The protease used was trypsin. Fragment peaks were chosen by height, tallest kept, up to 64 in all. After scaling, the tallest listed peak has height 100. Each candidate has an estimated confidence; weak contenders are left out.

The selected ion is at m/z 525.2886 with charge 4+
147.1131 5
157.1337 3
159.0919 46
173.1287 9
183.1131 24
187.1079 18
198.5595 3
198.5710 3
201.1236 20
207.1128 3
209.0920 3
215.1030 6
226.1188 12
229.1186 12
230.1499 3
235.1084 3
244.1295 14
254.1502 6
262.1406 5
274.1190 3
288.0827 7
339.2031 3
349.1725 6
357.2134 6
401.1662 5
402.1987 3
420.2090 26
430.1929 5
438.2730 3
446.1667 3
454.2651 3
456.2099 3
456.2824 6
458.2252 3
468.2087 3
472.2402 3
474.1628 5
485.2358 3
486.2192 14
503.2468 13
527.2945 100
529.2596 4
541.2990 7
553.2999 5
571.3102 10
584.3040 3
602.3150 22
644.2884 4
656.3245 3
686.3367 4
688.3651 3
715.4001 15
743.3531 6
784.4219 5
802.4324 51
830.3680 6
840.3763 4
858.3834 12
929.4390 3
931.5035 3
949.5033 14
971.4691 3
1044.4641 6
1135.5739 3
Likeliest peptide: not identified
Precursor neutral mass: 2097.125 Da